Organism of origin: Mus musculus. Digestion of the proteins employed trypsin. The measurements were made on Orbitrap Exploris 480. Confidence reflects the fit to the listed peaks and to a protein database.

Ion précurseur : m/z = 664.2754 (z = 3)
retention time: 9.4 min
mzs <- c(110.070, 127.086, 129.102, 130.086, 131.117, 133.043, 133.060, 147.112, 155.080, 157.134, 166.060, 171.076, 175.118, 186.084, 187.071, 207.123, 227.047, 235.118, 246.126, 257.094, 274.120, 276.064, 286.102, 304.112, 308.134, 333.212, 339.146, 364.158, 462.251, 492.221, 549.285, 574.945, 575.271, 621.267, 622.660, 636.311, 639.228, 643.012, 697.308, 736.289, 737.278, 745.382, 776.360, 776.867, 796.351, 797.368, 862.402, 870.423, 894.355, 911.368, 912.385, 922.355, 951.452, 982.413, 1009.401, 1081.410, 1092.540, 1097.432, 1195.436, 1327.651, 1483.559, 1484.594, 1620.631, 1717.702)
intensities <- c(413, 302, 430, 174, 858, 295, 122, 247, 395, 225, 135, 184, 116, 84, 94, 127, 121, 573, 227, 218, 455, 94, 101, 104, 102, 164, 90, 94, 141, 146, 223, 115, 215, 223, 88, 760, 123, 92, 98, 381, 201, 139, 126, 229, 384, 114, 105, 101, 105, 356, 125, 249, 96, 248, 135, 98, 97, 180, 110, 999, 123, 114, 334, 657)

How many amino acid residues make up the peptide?
Residues: 17.

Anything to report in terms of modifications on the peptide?
Yes, it bears carbamidomethylation on C2 and carbamidomethylation on C11.

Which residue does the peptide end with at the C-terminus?
It is lysine (K).

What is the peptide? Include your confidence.
LC(+57.02)PHEQEDADC(+57.02)SSESVK
Chance of being right: 99%

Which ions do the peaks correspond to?
Imm-H 110.070, y1-H2O 129.102, y1-NH3 130.086, Imm-C(cam) 133.043, y1 147.112, a2 246.126, b2 274.120, SSE-H2O internal 286.102, SSE internal 304.112, y3 333.212, PHE internal 364.158, y4 462.251, PHEQ internal 492.221, y5 549.285, y6 636.311, PHEQED internal 736.289, y7 796.351, y8-NH3 894.355, y8 911.368, y9 982.413, b8 1009.401, y10 1097.432, y13 1483.559, y14 1620.631, y15 1717.702

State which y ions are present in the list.
y1, y3, y4, y5, y6, y7, y8, y9, y10, y13, y14 and y15.